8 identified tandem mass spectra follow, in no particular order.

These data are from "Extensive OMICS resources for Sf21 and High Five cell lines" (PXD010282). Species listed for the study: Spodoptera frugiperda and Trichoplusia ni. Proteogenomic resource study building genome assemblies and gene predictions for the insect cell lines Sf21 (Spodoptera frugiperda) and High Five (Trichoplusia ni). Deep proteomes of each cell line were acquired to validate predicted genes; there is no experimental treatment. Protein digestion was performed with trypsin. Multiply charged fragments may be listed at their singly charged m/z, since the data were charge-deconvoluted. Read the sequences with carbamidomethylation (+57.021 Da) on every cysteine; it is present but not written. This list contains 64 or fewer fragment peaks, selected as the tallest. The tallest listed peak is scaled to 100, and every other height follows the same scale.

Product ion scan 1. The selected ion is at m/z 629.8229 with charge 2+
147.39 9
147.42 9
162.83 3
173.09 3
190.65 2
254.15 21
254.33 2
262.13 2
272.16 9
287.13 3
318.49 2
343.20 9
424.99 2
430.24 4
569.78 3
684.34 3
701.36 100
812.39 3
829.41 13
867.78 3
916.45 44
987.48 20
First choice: ATVASQPSSPASR
Match probability: 0.90
Lower-ranked matches: none in contention
Share of listed intensity explained: 86%
Ion assignments: 173.09 b2, 254.15 b3-H2O, 272.16 b3, 287.13 ASQ internal, 343.20 b4, 430.24 y4, 684.34 y7-NH3, 701.36 y7, 812.39 b9-NH3, 829.41 b9, 916.45 y9, 987.48 y10

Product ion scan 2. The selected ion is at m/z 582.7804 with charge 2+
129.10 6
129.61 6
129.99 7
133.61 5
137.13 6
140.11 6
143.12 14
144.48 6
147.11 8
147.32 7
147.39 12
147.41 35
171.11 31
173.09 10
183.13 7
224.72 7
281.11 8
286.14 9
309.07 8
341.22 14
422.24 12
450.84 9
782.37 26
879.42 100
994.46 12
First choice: VADPSSADGAFK
Match probability: 0.90
Lower-ranked matches: none in contention
Share of listed intensity explained: 55%
Ion assignments: 129.10 y1-H2O, 143.12 a2, 147.11 y1, 171.11 b2, 286.14 b3, 422.24 y4, 782.37 y8, 879.42 y9

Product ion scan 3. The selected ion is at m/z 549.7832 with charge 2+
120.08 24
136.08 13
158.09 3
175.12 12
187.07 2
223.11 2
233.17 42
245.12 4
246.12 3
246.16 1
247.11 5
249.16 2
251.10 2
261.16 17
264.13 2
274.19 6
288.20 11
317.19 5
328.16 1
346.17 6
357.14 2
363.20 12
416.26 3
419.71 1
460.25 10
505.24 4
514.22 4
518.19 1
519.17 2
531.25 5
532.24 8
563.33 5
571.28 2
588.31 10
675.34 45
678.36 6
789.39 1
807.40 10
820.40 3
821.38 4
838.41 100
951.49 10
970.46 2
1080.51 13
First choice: FLYSQGEVR
Match probability: 0.99
Lower-ranked matches: none in contention
Share of listed intensity explained: 72%
Ion assignments: 120.08 F immonium, 136.08 Y immonium, 158.09 y1-NH3, 175.12 y1, 187.07 GE internal, 223.11 YS-CO internal, 233.17 a2, 251.10 YS internal, 261.16 b2, 274.19 y2, 419.71 y7^2, 460.25 y4, 571.28 y5-NH3, 588.31 y5, 675.34 y6, 820.40 y7-H2O, 821.38 y7-NH3, 838.41 y7, 951.49 y8

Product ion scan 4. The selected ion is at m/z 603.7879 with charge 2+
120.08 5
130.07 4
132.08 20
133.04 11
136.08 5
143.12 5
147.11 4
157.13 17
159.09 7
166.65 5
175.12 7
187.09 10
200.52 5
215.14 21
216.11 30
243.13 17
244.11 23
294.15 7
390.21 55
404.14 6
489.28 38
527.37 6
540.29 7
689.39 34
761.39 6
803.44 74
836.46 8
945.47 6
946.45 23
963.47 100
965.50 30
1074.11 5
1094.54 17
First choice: GWCNSLVGGTR
Match probability: 0.99
Lower-ranked matches: none in contention
Share of listed intensity explained: 67%
Ion assignments: 133.04 C(cam) immonium, 159.09 W immonium, 175.12 y1, 216.11 a2, 244.11 b2, 390.21 y4, 404.14 b3, 489.28 y5, 689.39 y7, 803.44 y8, 945.47 y9-H2O, 946.45 y9-NH3, 963.47 y9

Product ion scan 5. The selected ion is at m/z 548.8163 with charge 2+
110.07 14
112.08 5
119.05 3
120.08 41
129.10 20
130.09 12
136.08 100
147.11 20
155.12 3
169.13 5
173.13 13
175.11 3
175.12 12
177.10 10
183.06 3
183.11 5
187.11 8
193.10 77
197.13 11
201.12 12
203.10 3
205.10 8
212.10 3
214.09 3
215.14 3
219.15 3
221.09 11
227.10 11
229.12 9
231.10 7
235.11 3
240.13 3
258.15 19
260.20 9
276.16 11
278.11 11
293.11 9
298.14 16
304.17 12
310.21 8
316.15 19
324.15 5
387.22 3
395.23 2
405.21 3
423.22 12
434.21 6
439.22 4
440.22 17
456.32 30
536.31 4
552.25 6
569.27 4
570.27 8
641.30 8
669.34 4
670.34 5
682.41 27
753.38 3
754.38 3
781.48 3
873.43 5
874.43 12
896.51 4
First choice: LSDVPEPVIK
Match probability: 0.99
Lower-ranked matches: none in contention
Share of listed intensity explained: 30%
Ion assignments: 129.10 y1-H2O, 130.09 y1-NH3, 147.11 y1, 173.13 a2, 183.11 b2-H2O, 201.12 b2, 260.20 y2, 298.14 b3-H2O, 310.21 PVI internal, 316.15 b3, 324.15 PEP internal, 423.22 VPEP internal, 456.32 y4, 536.31 PEPVI internal, 682.41 y6, 781.48 y7, 896.51 y8

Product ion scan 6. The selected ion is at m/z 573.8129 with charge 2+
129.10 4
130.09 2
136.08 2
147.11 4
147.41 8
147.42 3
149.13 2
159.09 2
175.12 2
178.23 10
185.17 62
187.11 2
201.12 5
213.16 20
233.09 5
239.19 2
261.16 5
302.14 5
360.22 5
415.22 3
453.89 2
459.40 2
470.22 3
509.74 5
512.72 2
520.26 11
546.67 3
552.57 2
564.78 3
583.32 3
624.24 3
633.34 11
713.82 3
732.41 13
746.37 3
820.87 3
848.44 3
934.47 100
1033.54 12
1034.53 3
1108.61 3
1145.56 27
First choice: IVSDVLCVNK
Match probability: 0.99
Lower-ranked matches: none in contention
Share of listed intensity explained: 70%
Ion assignments: 129.10 y1-H2O, 130.09 y1-NH3, 147.11 y1, 185.17 a2, 187.11 VS internal, 213.16 b2, 261.16 y2, 302.14 VSD internal, 360.22 y3, 415.22 b4, 520.26 y4, 633.34 y5, 732.41 y6, 934.47 y8, 1033.54 y9

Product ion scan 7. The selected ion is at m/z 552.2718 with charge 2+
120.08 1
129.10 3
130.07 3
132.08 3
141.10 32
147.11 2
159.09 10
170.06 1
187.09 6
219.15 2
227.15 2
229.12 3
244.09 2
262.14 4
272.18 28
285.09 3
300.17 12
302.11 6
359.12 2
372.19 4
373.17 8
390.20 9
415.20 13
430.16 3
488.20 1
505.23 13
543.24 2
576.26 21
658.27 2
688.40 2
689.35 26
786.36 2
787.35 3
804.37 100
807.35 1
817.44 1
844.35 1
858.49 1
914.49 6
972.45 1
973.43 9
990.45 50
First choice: IWDLADQDK
Match probability: 0.99
Lower-ranked matches: none in contention
Share of listed intensity explained: 83%
Ion assignments: 129.10 y1-H2O, 147.11 y1, 159.09 W immonium, 229.12 DL internal, 244.09 DQ internal, 262.14 y2, 272.18 a2, 300.17 b2, 302.11 WD internal, 359.12 DQD internal, 372.19 y3-H2O, 373.17 y3-NH3, 390.20 y3, 415.20 b3, 430.16 ADQD internal, 488.20 y4-NH3, 505.23 y4, 576.26 y5, 689.35 y6, 786.36 y7-H2O, 787.35 y7-NH3, 804.37 y7, 972.45 y8-H2O, 973.43 y8-NH3, 990.45 y8

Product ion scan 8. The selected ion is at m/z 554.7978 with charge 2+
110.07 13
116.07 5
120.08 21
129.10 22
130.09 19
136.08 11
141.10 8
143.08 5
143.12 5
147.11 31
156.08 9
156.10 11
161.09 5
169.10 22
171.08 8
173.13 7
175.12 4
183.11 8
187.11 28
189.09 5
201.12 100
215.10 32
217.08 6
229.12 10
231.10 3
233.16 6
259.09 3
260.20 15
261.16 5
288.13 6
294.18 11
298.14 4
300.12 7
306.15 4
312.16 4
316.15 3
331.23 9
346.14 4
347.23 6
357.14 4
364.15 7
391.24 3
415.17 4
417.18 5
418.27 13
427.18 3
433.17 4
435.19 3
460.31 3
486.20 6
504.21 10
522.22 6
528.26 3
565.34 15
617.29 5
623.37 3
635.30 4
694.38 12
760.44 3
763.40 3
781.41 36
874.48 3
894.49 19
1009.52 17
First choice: VDLSEFSAIK
Match probability: 0.99
Lower-ranked matches: none in contention
Share of listed intensity explained: 48%
Ion assignments: 120.08 F immonium, 129.10 y1-H2O, 130.09 y1-NH3, 147.11 y1, 187.11 a2, 215.10 b2, 260.20 y2, 288.13 FSA-H2O internal, 298.14 DLS-H2O internal, 306.15 FSA internal, 316.15 DLS internal, 331.23 y3, 346.14 SEF-H2O internal, 364.15 SEF internal, 418.27 y4, 435.19 EFSA internal, 565.34 y5, 694.38 y6, 763.40 y7-H2O, 781.41 y7, 894.49 y8, 1009.52 y9